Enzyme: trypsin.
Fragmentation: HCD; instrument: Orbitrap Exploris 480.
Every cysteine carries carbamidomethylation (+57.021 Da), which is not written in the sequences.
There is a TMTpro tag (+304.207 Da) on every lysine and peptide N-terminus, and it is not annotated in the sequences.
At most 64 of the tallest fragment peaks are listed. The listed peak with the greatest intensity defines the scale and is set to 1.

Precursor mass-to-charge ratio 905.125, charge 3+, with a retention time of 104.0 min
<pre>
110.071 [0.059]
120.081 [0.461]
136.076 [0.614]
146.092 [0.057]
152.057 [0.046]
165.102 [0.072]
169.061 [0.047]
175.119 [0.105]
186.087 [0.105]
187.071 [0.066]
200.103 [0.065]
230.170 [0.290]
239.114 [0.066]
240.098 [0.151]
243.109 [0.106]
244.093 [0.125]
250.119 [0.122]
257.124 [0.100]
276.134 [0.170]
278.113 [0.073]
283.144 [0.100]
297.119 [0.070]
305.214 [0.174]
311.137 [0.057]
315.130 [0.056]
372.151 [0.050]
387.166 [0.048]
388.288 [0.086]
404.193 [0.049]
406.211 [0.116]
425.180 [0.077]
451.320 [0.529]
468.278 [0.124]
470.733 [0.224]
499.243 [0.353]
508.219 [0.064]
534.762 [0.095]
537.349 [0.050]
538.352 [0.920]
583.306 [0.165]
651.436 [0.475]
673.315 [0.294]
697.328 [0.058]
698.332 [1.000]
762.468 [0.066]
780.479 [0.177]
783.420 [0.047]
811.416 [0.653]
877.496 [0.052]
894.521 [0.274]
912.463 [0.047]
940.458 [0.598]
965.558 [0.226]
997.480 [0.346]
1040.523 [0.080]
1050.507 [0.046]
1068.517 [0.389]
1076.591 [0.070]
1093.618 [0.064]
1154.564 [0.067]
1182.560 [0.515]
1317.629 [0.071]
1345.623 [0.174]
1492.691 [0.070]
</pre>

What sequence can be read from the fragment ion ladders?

The precursor at m/z 905.125, charge 3+, has a neutral mass of 2712.353 Da.

From the C-terminus, the y series, with water plus one proton (19.018) as its origin:
y1 451.320: +432.302 = K(+304.21)
y2 538.352: +87.032 = S
y3 651.436: +113.084 = L/I
y4 780.479: +129.043 = E
y5 894.521: +114.042 = N
y6 965.558: +71.037 = A
y7 1093.618: +128.060 = Q
From the last y ion up to MH+: 1619.74 = a gap, left open

We read the b series from the N-terminus, starting from a proton (1.007):
b1 468.278: +467.271 = Y with the terminal +304.21
b2 583.306: +115.028 = D
b3 698.332: +115.026 = D
b4 811.416: +113.084 = L/I
b5 940.458: +129.042 = E
b6 997.480: +57.022 = G
b7 1068.517: +71.037 = A
b8 1182.560: +114.043 = N
b9 1345.623: +163.063 = Y
b10 1492.691: +147.068 = F

Between the cleavages of b 1492.691 and y 1093.618, by the precursor mass: 128.06 = Q

The peptide assignment is YDDIEGANYFQQANELSK, for which the calculated mass is 2712.353 Da. The masses do not tell L from I, so that choice is not read from the ladders.

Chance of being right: 99%
Annotated peaks: 120.08 F immonium; 136.08 Y immonium; 169.06 internal EG-H2O; 186.09 internal AN; 187.07 internal EG; 200.10 internal QA; 243.11 internal GAN; 244.09 internal NE; 250.12 internal NY-CO; 257.12 internal QQ; 276.13 internal FQ; 278.11 internal NY; 283.14 internal YF-CO; 297.12 internal ANE-H2O; 305.21 whole tag; 311.14 internal YF; 315.13 internal ANE; 372.15 internal EGAN; 404.19 internal FQQ; 425.18 internal NYF; 451.32 y1; 468.28 b1; 538.35 y2; 583.31 b2; 651.44 y3; 698.33 b3; 762.47 y4-H2O; 780.48 y4; 783.42 a4; 811.42 b4; 877.50 y5-NH3; 894.52 y5; 912.46 a5; 940.46 b5; 965.56 y6; 997.48 b6; 1040.52 a7; 1050.51 b7-H2O; 1068.52 b7; 1076.59 y7-NH3; 1093.62 y7; 1154.56 a8; 1182.56 b8; 1317.63 a9; 1345.62 b9; 1492.69 b10